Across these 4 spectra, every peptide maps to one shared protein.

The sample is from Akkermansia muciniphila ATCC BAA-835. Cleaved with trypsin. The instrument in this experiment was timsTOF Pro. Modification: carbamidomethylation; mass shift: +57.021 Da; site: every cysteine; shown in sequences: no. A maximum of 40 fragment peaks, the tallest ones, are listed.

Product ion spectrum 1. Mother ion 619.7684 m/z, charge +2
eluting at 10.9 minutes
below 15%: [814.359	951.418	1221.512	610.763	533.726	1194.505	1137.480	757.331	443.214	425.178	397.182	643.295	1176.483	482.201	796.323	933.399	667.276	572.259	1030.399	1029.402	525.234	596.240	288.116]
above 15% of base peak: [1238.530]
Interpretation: TADHGNAEHMR [secure, 99%]
Explained peaks:
288.116	b_3
397.182	a_4
425.178	b_4
443.214	y_3
482.201	b_5
533.726	y_9++
572.259	y_4
596.240	b_6
610.763	precursor-H2O++
643.295	y_5
667.276	b_7
757.331	y_6
796.323	b_8
814.359	y_7
951.418	y_8
1137.480	y_10
1238.530	precursor

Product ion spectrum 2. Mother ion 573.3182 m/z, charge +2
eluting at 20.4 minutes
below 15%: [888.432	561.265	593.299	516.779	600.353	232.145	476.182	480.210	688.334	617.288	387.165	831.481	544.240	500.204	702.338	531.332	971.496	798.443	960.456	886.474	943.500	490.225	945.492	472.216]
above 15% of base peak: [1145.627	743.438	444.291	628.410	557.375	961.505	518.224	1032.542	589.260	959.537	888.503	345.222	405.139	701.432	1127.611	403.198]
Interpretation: LAW(+31.99)DAIVLGR [probable, 90%]
Explained peaks:
345.222	y_3
403.198	b_3
405.139	int. AW(+31.99)D
444.291	y_4
490.225	a_4
500.204	b_4-H2O
516.779	y_9++
518.224	b_4
557.375	y_5
561.265	a_5
589.260	b_5
628.410	y_6
702.338	b_6
743.438	y_7
943.500	y_8-H2O
961.505	y_8
1032.542	y_9
1145.627	precursor

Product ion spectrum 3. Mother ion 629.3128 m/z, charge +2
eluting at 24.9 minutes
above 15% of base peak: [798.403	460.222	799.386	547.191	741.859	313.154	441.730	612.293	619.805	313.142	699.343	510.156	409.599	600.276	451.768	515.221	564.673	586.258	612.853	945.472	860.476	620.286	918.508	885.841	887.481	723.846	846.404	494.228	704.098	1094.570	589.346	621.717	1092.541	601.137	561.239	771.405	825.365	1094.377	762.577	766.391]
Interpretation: VRDNDVVFFF [secure, 99%]
Explained peaks:
313.154	y_2
460.222	y_3
600.276	b_5
699.343	b_6
798.403	b_7
945.472	b_8
1092.541	b_9

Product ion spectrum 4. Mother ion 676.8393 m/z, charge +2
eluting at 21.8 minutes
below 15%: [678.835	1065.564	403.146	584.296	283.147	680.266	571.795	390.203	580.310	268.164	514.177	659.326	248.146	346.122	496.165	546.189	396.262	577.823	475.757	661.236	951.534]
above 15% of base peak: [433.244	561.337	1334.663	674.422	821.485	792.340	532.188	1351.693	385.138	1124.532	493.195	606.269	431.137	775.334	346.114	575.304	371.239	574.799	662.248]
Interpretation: GETDEFLKPGIF [secure, 99%]
Explained peaks:
268.164	int. PGI
346.122	int. ETD
385.138	b_4-H2O
390.203	int. EFL
396.262	int. LKPG
403.146	b_4
433.244	y_4
493.195	int. TDEF
514.177	b_5-H2O
532.188	b_5
561.337	y_5
574.799	y_10-H2O++
575.304	y_10-H2O++ isotope
674.422	y_6
792.340	b_7
821.485	y_7
1065.564	y_9

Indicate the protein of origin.
2,3-bisphosphoglycerate-independent phosphoglycerate mutase (gpmI, B2UMU5).

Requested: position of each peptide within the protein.
LAWDAIVLGR (204-213), GETDEFLKPGIF (232-243), VRDNDVVFFF (251-260), TADHGNAEHMR (441-451).

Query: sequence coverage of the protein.
43/514 residues (8%).